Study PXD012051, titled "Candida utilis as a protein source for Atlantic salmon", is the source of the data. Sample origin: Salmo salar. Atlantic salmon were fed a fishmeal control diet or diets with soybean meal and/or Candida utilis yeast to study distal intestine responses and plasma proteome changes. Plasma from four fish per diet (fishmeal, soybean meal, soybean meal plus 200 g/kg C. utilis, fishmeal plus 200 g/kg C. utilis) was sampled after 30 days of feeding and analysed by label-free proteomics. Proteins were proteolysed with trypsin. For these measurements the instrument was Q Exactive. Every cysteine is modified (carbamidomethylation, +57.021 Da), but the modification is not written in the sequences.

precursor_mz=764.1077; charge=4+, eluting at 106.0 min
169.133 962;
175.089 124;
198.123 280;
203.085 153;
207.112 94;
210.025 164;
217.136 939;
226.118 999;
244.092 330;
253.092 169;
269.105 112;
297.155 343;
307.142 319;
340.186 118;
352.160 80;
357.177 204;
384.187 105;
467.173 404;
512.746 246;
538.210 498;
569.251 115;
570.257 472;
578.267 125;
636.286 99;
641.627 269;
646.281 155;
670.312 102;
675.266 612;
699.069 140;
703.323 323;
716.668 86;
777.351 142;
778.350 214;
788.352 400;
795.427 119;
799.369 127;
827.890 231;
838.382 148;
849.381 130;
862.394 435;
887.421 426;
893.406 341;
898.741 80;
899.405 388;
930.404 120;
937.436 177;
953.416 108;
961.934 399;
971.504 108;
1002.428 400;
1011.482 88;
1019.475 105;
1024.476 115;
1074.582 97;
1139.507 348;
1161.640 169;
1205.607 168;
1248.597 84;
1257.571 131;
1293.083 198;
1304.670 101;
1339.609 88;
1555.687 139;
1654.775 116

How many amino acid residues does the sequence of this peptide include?
26 residues.

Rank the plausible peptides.
IMPQASFDQLHMVSETVHDVLHACCK
Confidence: very high

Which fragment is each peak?
internal PQ-CO 198.12, a2 217.14, internal PQ 226.12, internal DQ 244.09, internal HD 253.09, internal HM 269.11, internal PQA 297.16, y2 307.14, internal VHD 352.16, internal DQL 357.18, internal PQAS 384.19, y3 467.17, y4 538.21, y9 2+ 570.26, y16 3+ 641.63, internal PQASFD 646.28, y11 2+ 670.31, y5 675.27, y13 2+ 778.35, y6 788.35, y14 2+ 827.89, y21 3+ 838.38, b15-NH3 2+ 849.38, y7 887.42, y15 2+ 893.41, y16-NH3 2+ 953.42, y16 2+ 961.93, y9 1139.51, y13 1555.69, y14 1654.78

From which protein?
Albumin 1 (alb1, P21848), residues 436 to 461; number of other genes with the same peptide: 1.